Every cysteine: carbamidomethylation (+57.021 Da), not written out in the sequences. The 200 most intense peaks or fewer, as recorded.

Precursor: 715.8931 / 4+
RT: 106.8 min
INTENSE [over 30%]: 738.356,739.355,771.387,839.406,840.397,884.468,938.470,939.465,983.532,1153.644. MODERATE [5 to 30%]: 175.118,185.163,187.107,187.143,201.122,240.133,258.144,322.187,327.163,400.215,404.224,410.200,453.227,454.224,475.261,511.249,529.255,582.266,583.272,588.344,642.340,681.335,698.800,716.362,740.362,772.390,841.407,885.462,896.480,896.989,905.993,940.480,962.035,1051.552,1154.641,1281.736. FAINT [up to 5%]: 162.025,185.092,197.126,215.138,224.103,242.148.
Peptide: KVGDEIEIVGLRPTQSTVVTGVEMFR
Reliability: 0.90
Next best: n/a
Precursor mass error: +9.4 ppm
Share of listed intensity explained: 66%
Cleavages seen: 15 of 25
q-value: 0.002
From protein: Elongation factor Tu (tufB, A0A0K2G9S8)
Position in protein: 245-270
Observed mass: 2859.543 Da
Termini: one end was not made by the enzyme
Residues the ladder does not order: K1-D4, G10-L11, R12-V18
Fragment matches: y1 (175.118), int. TV (201.122), int. VTG-H2O (240.133), int. VTG (258.144), y2 (322.187), int. PTQ (327.163), b4 (400.215), y3 (453.227), b5-H2O (511.249), b5 (529.255), y4 (582.266), y4 M+1 (583.272), b6 (642.340), y5 (681.335), y6 (738.356), y6 M+1 (739.355), y6 M+2 (740.362), b7 (771.387), b7 M+1 (772.390), y7 (839.406), b8 (884.468), y8 (938.470), b18^2 (962.035), b9 (983.532), b11 (1153.644), b11 M+1 (1154.641)

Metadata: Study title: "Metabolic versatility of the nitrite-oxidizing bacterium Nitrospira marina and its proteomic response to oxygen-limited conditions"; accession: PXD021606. organism=Nitrospira marina Nb-295. The sample: strain: Nb-295; material: cells. Cleavage enzyme: trypsin. Spectrometer: Q Exactive.